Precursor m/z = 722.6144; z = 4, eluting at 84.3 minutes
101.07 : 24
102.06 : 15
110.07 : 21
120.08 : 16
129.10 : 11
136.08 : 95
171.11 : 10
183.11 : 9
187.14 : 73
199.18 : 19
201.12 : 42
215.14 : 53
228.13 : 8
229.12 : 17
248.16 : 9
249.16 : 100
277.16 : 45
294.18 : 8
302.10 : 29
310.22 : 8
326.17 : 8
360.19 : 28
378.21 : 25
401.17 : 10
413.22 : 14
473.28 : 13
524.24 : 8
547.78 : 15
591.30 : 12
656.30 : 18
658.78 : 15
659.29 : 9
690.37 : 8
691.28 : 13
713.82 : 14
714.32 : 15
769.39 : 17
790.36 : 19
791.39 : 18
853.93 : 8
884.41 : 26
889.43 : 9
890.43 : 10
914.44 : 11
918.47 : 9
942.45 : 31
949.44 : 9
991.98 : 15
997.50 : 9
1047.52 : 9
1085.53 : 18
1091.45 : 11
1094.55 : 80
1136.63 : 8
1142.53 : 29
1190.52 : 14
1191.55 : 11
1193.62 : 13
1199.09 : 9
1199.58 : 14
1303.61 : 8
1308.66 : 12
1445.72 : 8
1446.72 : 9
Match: YLTLLN(deam)GEVGSFFHDVPLDLNEHEK (confidence 90%)
Modifications: deamidation on N6
Molecular formula: C132H195N31O42
Precursor mass error: +7.2 ppm
Source protein: Inorganic pyrophosphatase, mitochondrial (PPA2, P28239)
Precursor neutral mass: 2886.428 Da
Residues the ladder does not order: Y1-L2, N6-E8, G10-F13, N21-E22, H23-E24
Fragment assignments: 413.22: y3, 656.30: y5, 769.39: y6, 884.41: y7, 997.50: y8, 1094.55: y9, 547.78: y9^2, 1193.62: y10, 1308.66: y11, 1445.72: y12, 942.45: y16^2, 991.98: y17^2, 1142.53: y20^2, 1199.09: y21^2, 277.16: b2, 378.21: b3, 914.44: b24^3, 129.10: y1-H2O, 524.24: y4-H2O, 1047.52: y18-H2O^2, 360.19: b3-H2O, 473.28: b4-H2O, 249.16: a2, 187.14: internal LT-CO, 201.12: internal LN(deam)-CO, 215.14: internal LT, 228.13: internal LN, 229.12: internal LN(deam), 302.10: internal N(deam)GE, 310.22: internal VPL, 326.17: internal PLD, 401.17: internal N(deam)GEV, 102.06: imm(E), 110.07: imm(H), 120.08: imm(F), 136.08: imm(Y), 1199.58: y21^2 isotope, 1446.72: y12 isotope

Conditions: The analysed material came from Saccharomyces cerevisiae. Sample details: material: mitochondria; genotype: wild type; method: Orbitrap Exploris 480, DDA positive mode. Digest: trypsin. Fragmentation: HCD.